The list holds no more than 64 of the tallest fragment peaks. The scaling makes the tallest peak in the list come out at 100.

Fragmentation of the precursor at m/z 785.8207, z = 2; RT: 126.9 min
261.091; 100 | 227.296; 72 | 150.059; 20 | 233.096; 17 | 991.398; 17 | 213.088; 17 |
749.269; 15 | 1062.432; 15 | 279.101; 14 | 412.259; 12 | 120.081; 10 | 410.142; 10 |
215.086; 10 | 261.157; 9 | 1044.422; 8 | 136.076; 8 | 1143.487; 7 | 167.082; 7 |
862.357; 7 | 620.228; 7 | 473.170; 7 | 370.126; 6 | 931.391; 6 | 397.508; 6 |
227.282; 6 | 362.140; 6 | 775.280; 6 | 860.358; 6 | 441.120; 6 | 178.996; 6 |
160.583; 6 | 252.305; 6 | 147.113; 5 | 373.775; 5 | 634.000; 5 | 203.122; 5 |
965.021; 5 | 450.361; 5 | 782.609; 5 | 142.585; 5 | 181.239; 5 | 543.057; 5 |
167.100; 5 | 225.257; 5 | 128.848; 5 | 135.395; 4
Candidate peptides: {"MTEEEELEAVMEM": "99%"}
PTMs: none
Chemical formula: C63H103N13O27S3
Matched intensity: 50%
Bond coverage: 10 of 12
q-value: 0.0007
Fragment assignments: 150.06 -> y1 +M, 279.10 -> y2 +E, 410.14 -> y3 +M, 233.10 -> b2 +MT, 362.14 -> b3 +E, 620.23 -> b5 +EE, 749.27 -> b6 +E, 862.36 -> b7 +L, 991.40 -> b8 +E, 1062.43 -> b9 +A, 261.09 -> y2-H2O, 215.09 -> b2-H2O, 473.17 -> b4-H2O, 1044.42 -> b9-H2O, 1143.49 -> b10-H2O

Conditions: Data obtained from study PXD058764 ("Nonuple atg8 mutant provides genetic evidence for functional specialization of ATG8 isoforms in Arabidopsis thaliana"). Source species: Arabidopsis thaliana. Experimental condition: strain: Col-0; material: seedlings, 7-day-old; extract: streptavidin pull-down of biotinylated proteins, on-bead trypsin digest. The proteins were cleaved with trypsin. Instrument used: Orbitrap Exploris 480. Fragmentation used: HCD.